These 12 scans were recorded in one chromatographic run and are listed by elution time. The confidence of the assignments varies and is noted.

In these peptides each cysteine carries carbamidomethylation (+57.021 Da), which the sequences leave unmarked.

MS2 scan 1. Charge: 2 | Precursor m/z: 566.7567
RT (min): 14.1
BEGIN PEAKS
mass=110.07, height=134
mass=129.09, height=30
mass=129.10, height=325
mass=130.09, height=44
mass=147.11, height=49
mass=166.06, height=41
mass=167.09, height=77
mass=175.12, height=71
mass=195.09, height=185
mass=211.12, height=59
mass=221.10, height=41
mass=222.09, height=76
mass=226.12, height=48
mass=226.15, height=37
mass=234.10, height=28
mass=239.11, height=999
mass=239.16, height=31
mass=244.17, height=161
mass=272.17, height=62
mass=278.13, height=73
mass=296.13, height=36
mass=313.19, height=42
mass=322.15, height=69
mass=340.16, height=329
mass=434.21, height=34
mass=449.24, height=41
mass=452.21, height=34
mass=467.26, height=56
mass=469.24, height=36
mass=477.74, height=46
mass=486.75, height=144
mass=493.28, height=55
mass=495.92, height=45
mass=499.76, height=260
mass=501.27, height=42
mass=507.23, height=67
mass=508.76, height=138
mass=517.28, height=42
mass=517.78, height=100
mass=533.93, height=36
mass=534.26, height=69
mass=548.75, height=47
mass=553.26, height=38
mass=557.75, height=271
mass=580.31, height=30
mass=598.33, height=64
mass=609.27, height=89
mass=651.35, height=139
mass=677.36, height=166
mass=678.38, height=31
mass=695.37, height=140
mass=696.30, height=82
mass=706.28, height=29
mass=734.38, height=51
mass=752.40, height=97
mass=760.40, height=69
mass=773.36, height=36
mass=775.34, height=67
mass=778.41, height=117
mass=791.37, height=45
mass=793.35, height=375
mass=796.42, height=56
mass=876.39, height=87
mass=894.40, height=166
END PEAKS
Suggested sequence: THTPSPTS(ph)PK, 95%
Calculated mass: 1131.4962 Da; Bonds covered: 6 of 9
Identified fragments:
239.11 → b2
793.35 → y7
340.16 → b3
129.10 → y1-18
557.75 → p-18(2+)
894.40 → y8
244.17 → y2
695.37 → y7-98
110.07 → imm H
609.27 → y5
876.39 → y8-18
696.30 → y6
322.15 → b3-18
775.34 → y7-18
507.23 → y9-18(2+)
598.33 → y6-98
211.12 → a2
796.42 → y8-98
147.11 → y1
791.37 → b8-98
130.09 → y1-17
313.19 → y3-98
221.10 → b2-18
226.15 → y2-18
296.13 → y5-18(2+)

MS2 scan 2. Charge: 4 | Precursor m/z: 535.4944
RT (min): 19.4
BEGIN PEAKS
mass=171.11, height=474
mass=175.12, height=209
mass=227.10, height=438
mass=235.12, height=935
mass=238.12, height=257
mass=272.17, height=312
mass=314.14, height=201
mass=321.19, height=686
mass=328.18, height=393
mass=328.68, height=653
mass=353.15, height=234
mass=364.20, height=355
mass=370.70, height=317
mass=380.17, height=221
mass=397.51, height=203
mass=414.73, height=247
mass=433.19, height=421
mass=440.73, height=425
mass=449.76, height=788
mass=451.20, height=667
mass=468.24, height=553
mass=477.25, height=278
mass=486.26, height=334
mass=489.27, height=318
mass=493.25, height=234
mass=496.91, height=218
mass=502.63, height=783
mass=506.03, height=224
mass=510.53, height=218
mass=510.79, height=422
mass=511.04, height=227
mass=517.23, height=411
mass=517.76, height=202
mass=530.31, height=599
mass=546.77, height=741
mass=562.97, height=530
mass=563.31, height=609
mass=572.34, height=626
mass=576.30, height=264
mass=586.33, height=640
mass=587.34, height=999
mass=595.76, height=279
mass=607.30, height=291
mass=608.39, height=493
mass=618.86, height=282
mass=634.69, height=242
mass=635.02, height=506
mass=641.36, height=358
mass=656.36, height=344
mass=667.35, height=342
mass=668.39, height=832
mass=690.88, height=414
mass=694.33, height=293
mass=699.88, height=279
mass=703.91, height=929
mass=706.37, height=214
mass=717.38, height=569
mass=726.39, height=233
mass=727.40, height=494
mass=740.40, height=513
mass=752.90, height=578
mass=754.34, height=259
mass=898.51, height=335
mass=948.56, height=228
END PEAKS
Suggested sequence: GGHGAINSPSAPDAS(ph)PPHHPR, 90%
Calculated mass: 2137.9443 Da; Bonds covered: 8 of 20
Identified fragments:
546.77 → y10-98(2+)
740.40 → y6
440.73 → y8-98(2+)
370.70 → y6(2+)
272.17 → y2
694.33 → b8
607.30 → b7
595.76 → y10(2+)
493.25 → b6
380.17 → b5
175.12 → y1
397.51 → y10(3+)

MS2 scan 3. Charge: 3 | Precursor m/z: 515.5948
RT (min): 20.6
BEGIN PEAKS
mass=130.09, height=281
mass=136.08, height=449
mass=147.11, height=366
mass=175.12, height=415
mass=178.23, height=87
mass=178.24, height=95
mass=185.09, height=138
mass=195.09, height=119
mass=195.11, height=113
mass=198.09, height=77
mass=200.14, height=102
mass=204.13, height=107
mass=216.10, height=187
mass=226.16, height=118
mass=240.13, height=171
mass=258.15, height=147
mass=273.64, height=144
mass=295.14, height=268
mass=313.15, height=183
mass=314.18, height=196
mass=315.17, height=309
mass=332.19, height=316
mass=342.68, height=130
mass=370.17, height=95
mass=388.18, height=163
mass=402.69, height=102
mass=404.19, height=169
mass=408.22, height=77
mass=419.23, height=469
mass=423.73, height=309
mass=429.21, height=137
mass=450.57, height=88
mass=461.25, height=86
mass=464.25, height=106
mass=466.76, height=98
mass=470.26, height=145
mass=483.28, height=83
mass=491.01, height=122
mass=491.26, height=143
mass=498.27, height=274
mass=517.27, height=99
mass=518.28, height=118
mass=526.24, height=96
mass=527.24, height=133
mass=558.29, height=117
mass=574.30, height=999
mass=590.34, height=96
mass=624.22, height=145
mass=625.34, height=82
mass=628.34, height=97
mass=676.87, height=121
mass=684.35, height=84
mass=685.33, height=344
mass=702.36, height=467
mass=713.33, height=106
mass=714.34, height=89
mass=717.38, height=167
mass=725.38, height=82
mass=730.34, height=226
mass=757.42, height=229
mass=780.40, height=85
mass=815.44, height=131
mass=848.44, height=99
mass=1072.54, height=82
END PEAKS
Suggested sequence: TNEKEQLQGLNDR, 99%
Calculated mass: 1543.7590 Da; Bonds covered: 8 of 12
Identified fragments:
574.30 → y5
702.36 → y6
175.12 → y1
685.33 → y6-17
730.34 → b6
216.10 → b2
404.19 → y3
815.44 → y7
342.68 → y6-18(2+)
517.27 → y4
684.35 → y6-18
1072.54 → y9
198.09 → b2-18
408.22 → y7(2+)

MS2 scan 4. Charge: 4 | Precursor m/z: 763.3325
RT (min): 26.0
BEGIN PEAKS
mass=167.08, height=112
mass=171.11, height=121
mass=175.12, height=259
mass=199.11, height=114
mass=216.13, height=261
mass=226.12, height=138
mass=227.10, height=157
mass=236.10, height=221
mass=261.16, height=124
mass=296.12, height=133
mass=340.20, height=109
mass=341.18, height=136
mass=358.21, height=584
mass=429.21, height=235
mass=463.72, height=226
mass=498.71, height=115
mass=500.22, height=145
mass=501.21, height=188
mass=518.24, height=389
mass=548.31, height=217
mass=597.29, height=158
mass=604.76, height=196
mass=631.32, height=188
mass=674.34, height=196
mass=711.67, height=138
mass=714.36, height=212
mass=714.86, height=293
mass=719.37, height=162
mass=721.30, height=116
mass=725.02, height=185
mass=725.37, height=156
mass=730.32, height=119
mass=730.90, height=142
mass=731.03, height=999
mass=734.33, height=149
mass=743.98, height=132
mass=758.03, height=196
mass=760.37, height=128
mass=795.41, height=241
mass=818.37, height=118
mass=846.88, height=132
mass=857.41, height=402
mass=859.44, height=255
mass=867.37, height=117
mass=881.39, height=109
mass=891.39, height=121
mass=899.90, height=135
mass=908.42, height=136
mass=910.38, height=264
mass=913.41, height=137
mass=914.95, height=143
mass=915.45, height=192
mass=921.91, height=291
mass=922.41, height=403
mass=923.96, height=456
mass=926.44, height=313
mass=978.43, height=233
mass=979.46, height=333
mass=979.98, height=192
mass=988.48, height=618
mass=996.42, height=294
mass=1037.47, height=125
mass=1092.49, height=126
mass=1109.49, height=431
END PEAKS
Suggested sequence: TPDGGHSSQEIKSETSSNPSS(ph)PEICPNK, 90%
Calculated mass: 3049.2972 Da; Bonds covered: 11 of 27
Identified fragments:
358.21 → y3
1109.49 → b11
922.41 → y17-98(2+)
857.41 → y7
518.24 → y4
926.44 → y8-98
996.42 → b10
921.91 → b18(2+)
429.21 → y7(2+)
463.72 → y8-98(2+)
604.76 → y10(2+)
631.32 → y5
501.21 → y4-17
500.22 → int PEIC
913.41 → b18-17(2+)
341.18 → y3-17
296.12 → b3-18
760.37 → y6
1092.49 → y19(2+)
261.16 → y2
171.11 → a2
867.37 → b9
721.30 → b8-18
498.71 → b10(2+)
199.11 → b2
340.20 → y3-18

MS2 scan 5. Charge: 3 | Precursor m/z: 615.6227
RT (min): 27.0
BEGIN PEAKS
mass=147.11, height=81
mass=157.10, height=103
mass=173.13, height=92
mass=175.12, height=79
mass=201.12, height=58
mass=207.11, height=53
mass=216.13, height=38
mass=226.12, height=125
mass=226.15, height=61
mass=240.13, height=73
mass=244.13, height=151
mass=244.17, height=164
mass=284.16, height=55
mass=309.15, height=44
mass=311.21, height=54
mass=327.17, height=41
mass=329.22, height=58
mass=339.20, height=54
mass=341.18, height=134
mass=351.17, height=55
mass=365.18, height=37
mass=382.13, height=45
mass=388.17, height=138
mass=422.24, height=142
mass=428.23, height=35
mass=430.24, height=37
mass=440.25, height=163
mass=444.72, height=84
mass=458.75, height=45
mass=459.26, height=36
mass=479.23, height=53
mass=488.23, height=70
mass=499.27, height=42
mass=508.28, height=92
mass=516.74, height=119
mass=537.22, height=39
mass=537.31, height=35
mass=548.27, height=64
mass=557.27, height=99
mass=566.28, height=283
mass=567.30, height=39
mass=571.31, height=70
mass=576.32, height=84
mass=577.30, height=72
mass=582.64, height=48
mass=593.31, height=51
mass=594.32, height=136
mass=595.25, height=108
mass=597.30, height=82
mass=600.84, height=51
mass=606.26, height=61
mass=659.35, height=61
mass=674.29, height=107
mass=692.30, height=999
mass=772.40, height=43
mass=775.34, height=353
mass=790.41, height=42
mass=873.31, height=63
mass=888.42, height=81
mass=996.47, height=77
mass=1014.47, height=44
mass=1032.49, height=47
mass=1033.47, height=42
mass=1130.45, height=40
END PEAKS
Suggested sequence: (pyro)-QAIVGSDESSITKQY(ph)R, 90%
Calculated mass: 1843.8353 Da; Bonds covered: 5 of 15
Identified fragments:
775.34 → y5
388.17 → y5(2+)
674.29 → y4
444.72 → y6(2+)
888.42 → y6
175.12 → y1
488.23 → y7(2+)
479.23 → y7-18(2+)

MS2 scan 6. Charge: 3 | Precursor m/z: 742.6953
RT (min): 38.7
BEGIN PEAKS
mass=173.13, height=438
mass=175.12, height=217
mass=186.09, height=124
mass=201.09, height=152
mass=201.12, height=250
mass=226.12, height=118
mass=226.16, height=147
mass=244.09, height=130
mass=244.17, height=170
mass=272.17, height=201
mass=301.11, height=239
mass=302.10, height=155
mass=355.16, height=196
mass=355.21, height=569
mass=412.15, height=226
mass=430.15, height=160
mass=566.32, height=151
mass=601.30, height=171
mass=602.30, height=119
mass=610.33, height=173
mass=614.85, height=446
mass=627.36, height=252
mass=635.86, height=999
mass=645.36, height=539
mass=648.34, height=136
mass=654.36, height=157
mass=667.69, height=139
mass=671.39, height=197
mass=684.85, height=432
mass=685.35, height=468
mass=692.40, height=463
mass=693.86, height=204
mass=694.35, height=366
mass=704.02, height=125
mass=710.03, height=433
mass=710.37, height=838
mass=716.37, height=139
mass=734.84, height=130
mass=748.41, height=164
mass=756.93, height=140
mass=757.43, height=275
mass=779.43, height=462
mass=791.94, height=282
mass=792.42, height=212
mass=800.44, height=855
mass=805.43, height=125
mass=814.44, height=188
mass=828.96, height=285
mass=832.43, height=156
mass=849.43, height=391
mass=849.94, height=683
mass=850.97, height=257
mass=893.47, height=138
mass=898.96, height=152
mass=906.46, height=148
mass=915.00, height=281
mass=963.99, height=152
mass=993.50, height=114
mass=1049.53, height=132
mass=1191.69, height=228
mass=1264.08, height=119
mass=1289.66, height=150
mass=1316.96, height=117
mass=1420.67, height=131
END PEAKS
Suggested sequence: GAGDEVSELPAPARS(ph)PPRSPR, 85%; alternatively GAGDEVSELPAPARSPPRS(ph)PR, 10%
Calculated mass: 2225.0590 Da; Bonds covered: 8 of 20
Identified fragments (best match):
635.86 → y12-98(2+)
800.44 → y15-98(2+)
710.37 → p-98(3+) M+1
355.21 → y6(2+)
685.35 → y12(2+) M+1
692.40 → y13-98(2+)
710.03 → p-98(3+)
684.85 → y12(2+)
849.43 → y15(2+)
301.11 → b4
412.15 → b5-18
175.12 → y1
272.17 → y2
430.15 → b5
302.10 → int GDE
898.96 → y16(2+)
756.93 → y14-98(2+)
244.09 → int AGD
186.09 → b3

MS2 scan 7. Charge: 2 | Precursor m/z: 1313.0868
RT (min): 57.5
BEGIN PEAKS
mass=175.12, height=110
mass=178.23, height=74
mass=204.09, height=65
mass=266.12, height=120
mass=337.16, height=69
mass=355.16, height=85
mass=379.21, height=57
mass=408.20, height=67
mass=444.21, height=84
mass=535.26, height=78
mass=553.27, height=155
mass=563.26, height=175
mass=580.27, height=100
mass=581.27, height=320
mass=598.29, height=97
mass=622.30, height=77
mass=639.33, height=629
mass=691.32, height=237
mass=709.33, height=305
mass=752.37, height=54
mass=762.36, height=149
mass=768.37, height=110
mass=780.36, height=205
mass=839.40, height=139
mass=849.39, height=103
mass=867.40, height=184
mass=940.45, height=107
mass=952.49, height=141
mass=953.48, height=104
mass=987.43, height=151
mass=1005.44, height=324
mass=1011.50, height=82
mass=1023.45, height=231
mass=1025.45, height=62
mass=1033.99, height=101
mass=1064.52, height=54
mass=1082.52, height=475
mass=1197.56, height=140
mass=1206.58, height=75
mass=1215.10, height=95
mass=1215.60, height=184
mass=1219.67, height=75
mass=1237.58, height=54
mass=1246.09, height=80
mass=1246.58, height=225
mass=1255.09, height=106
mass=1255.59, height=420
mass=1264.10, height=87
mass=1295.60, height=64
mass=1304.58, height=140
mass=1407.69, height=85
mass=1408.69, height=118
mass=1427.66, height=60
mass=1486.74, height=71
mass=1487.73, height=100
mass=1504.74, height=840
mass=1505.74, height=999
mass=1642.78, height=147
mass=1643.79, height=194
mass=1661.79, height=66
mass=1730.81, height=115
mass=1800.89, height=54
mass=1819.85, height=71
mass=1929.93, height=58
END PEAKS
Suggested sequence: ETAAAHQASSS(ph)PPIDAATAEPYGFR, 80%; alternatively ETAAAHQASS(ph)SPPIDAATAEPYGFR, 10%; alternatively ETAAAHQAS(ph)SSPPIDAATAEPYGFR, 5%
Identified fragments (best match):
1505.74 → y14 M+1
1504.74 → y14
639.33 → y5
1082.52 → y10
581.27 → b6
709.33 → b7
691.32 → b7-18
1023.45 → b11-98
780.36 → b8
867.40 → b9
563.26 → b6-18
553.27 → a6
762.36 → b8-18
1197.56 → y11
1304.58 → p-17(2+)
839.40 → y7
266.12 → int HQ
1408.69 → y13 M+1
175.12 → y1
768.37 → y6
940.45 → y8
849.39 → b9-18
1487.73 → y14-17
1264.10 → p-98(2+)
355.16 → b4-18
1407.69 → y13
444.21 → b5
622.30 → y5-17
1486.74 → y14-18
337.16 → int AHQ
408.20 → int AAHQ
379.21 → y3
1064.52 → y10-18
752.37 → a8

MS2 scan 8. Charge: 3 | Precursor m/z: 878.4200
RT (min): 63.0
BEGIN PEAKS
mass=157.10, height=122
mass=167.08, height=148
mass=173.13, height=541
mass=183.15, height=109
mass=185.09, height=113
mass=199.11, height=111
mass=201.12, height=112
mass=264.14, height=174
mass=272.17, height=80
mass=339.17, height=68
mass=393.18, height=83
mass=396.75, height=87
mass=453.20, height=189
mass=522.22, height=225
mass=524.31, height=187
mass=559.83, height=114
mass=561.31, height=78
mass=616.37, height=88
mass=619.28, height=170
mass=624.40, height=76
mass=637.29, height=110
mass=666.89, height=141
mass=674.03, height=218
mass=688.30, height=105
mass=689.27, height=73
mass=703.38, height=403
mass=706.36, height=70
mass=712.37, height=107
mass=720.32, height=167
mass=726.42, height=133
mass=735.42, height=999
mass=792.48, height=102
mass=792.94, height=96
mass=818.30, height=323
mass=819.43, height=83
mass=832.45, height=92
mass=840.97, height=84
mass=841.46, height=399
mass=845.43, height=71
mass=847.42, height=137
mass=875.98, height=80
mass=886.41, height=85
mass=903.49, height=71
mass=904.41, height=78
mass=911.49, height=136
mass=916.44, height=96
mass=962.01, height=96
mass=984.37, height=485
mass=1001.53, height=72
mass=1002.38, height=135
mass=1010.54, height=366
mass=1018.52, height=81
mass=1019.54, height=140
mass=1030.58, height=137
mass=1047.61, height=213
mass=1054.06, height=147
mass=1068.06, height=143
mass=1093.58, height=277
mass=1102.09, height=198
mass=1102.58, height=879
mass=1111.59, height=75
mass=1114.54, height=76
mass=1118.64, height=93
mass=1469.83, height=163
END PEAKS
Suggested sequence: SLSGSTNTVSSEGVT(ph)KDSIPCLSVK, 15%; alternatively SLSGSTNTVSS(ph)EGVTKDSIPCLSVK, 10%; alternatively SLSGSTNTVS(ph)SEGVTKDSIPCLSVK, 10%; alternatively SLS(ph)GSTNTVSSEGVTKDSIPCLSVK, 5%
Identified fragments (best match):
173.13 → a2
703.38 → y6
847.42 → b9
201.12 → b2
916.44 → b10-18
1018.52 → y9
903.49 → y8

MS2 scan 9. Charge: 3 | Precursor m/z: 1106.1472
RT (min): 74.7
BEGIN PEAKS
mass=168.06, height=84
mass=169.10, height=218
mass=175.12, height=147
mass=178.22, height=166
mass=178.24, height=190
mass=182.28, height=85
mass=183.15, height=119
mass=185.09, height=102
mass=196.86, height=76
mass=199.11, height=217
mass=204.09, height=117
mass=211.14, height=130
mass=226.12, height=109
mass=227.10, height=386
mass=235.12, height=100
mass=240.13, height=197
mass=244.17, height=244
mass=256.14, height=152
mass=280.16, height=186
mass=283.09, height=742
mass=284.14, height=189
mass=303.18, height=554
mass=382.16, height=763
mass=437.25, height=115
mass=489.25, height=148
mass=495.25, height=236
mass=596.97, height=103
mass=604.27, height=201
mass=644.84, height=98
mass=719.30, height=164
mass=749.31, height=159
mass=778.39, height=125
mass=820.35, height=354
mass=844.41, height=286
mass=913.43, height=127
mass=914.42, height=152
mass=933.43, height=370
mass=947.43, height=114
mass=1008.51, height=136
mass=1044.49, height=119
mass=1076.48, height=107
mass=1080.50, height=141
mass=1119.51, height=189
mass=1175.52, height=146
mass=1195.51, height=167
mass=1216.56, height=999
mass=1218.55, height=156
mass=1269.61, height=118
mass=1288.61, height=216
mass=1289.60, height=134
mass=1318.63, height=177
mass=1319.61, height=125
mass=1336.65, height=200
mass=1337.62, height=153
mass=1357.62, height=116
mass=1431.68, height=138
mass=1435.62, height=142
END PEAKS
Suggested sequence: ET(ph)PEPLVEEGPQSPEGESQPWLTDDADQR, 75%; alternatively ETPEPLVEEGPQS(ph)PEGESQPWLTDDADQR, 5%
Identified fragments (best match):
1216.56 → y10
303.18 → y2
933.43 → y8
820.35 → y7
1288.61 → b12-98
604.27 → y5
1119.51 → y9
719.30 → y6
489.25 → y4
175.12 → y1

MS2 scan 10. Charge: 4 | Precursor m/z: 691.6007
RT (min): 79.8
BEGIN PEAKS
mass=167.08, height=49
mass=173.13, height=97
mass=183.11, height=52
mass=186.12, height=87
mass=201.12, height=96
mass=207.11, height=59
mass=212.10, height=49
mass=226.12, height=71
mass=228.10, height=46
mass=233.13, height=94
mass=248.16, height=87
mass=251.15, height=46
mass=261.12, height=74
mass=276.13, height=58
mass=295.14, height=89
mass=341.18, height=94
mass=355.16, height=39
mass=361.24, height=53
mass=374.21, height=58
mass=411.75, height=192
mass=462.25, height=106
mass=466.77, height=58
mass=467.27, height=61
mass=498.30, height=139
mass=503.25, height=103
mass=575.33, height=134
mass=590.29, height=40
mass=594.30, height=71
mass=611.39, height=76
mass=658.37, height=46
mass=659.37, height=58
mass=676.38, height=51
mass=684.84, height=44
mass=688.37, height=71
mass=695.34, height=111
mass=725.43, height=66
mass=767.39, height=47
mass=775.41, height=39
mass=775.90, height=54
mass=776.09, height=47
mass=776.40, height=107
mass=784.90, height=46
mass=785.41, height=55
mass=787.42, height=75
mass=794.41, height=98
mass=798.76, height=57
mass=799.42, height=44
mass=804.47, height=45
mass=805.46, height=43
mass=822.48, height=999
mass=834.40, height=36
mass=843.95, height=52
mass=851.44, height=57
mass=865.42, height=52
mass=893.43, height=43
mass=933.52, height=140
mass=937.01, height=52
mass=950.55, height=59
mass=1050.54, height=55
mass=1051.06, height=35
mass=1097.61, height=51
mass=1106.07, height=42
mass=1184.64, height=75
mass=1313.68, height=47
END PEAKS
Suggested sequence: LSAS(ph)PQEVGKPYLESFQPNLHITK, 95%
Calculated mass: 2762.3680 Da; Bonds covered: 12 of 23
Identified fragments:
822.48 → y7
411.75 → y7(2+)
933.52 → y8-17
498.30 → y4
575.33 → int PNLHI
695.34 → b7-98
462.25 → int PNLH
503.25 → int PYLE
794.41 → b8-98
173.13 → a2
201.12 → b2
233.13 → int PY-28
341.18 → b4-98
186.12 → int GK
248.16 → y2
611.39 → y5
1184.64 → y10
261.12 → int PY
226.12 → int PQ
725.43 → y6
467.27 → y8-17(2+)
950.55 → y8
466.77 → y8-18(2+)
374.21 → int PYL
276.13 → int FQ
785.41 → b15-98(2+) M+1
361.24 → y3
843.95 → y14(2+)
183.11 → b2-18
1097.61 → y9
676.38 → int PNLHIT
212.10 → int PN
1313.68 → y11
251.15 → int LH
784.90 → b15-98(2+)
804.47 → y7-18
805.46 → y7-17
1106.07 → y19-17(2+)
590.29 → int PYLES
355.16 → int PQE

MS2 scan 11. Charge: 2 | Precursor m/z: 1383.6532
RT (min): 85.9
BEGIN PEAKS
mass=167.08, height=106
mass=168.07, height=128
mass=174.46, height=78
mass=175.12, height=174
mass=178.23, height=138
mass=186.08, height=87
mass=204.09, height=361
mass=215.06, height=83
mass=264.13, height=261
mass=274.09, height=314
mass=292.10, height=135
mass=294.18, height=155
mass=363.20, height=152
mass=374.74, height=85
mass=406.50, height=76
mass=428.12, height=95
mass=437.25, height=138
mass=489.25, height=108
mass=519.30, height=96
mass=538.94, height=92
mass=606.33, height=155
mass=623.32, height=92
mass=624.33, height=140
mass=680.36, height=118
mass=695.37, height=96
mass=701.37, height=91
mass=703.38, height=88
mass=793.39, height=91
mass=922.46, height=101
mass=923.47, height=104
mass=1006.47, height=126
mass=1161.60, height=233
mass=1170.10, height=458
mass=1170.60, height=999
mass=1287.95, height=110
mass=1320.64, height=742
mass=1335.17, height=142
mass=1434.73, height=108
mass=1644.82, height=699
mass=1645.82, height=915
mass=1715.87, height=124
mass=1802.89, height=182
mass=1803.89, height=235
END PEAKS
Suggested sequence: YPS(ph)PPVGSVSAPNLPTAEENLEYVR, 90%
Calculated mass: 2765.2949 Da; Bonds covered: 8 of 24
Identified fragments:
1170.60 → y22(2+) M+1
1645.82 → y14 M+1
1320.64 → y11
1644.82 → y14
1170.10 → y22(2+)
1803.89 → y16 M+1
1161.60 → y22-17(2+)
1802.89 → y16
175.12 → y1
294.18 → int PPV
437.25 → y3
1715.87 → y15
923.47 → y7 M+1
922.46 → y7
428.12 → b3
623.32 → b6-98

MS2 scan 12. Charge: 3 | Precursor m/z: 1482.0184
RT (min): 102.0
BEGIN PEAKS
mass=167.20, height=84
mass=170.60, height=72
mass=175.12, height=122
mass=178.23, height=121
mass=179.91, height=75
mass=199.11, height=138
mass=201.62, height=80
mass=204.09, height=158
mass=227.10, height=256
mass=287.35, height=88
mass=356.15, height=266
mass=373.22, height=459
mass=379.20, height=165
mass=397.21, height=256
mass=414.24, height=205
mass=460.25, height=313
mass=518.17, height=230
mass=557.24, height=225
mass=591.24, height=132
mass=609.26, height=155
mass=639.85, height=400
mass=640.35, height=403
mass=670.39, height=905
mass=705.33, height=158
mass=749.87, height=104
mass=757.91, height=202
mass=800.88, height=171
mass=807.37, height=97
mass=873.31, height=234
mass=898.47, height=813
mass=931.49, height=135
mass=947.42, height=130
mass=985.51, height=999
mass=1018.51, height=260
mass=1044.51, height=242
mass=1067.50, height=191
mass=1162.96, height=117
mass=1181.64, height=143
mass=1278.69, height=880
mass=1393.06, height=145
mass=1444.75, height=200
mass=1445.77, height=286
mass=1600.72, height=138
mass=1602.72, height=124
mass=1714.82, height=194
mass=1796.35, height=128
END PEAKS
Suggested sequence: (pyro)-QLTACPELPHNVQEILGLAQPEEPSS(ph)PS(ph)PPVSPMPLSPTR, 65%; alternatively (pyro)-QLTACPELPHNVQEILGLAQPEEPS(ph)SPS(ph)PPVSPMPLSPTR, 15%; alternatively (pyro)-QLTACPELPHNVQEILGLAQPEEPS(ph)S(ph)PSPPVSPMPLSPTR, 10%
Identified fragments (best match):
985.51 → y9
670.39 → y6
1278.69 → y12
898.47 → y8
373.22 → y3
640.35 → y12(2+) M+1
639.85 → y12(2+)
460.25 → y4
356.15 → int PEE
397.21 → b4
227.10 → int PE
557.24 → b5
800.88 → b14(2+)
379.20 → b4-18
705.33 → int PHNVQE
1181.64 → y11
199.11 → int PT
947.42 → y17(2+)
175.12 → y1

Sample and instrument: This sample is of Mus musculus origin. Conditions of this sample: strain: C57; material: sensorimotor cortex homogenate; treatment: monomeric alpha-synuclein (control); time: 3 months post-injection; extract: phosphopeptide enrichment (PolyMAC). Protease for the digest: trypsin. Instrument = Orbitrap Fusion Lumos; fragmentation = HCD.